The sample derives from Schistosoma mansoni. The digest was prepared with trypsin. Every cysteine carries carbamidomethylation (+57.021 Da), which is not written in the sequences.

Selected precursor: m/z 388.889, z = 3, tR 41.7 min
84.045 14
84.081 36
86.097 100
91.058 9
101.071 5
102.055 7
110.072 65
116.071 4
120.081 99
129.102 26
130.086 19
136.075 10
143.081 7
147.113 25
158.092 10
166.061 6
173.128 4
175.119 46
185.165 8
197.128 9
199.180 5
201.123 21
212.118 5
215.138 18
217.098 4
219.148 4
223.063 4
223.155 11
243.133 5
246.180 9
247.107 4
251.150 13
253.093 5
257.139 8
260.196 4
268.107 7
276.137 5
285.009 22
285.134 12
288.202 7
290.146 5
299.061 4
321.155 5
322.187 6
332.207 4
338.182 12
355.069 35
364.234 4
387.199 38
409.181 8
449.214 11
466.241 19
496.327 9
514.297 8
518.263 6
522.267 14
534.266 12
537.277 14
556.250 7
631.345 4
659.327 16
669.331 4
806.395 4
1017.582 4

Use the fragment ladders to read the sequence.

With m/z 388.889 and charge 3+, the precursor has a neutral mass of 1163.645 Da.

We read the y series from the C-terminus, starting from water plus a proton (19.018):
y1 147.113: +128.095 = K
y2 246.180: +99.067 = V
y4 496.327: +250.147 = a gap consistent with H + L/I
y(n) 1017.582: +521.255 = residues not identified by this step
Last y ion to whole peptide (MH+): 147.07 = F

b ladder from the N-terminus, baseline proton = 1.007:
b2 285.134: +284.127 = a gap consistent with F + H
b(n) 556.250: +271.116 = a gap consistent with D + R
b(n) 669.331: +113.081 = L/I
b(n) 806.395: +137.064 = H
MH+ minus water minus the last b ion: 340.25 = residues not identified by this step

Between the cleavages of b 285.134 and y 1017.582, by the precursor mass: 137.06 = H
Between the cleavages of b 806.395 and y 246.180, by the precursor mass: 113.08 = L/I

These singly charged ions give only part of the sequence: FH[gap 271.116]LHLVK. L = Leu or Ile.

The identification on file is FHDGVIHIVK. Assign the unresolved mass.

DGV accounts for the 271.116 gap (calc. 271.117).
Peptide mass: 1163.645 Da (calculated).

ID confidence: 99%
Ion assignments: imm. L/I 86.097, imm. F 120.081, imm. H 110.072, imm. K-NH3 84.081, y1-H2O 129.102, y1 147.113, y1-NH3 130.086, b2 285.134, y2 246.180, y4 496.327, a2 257.139, int. HDGV 409.181, b5 556.250, b6 669.331, b7 806.395, int. IHI 364.234, y9 1017.582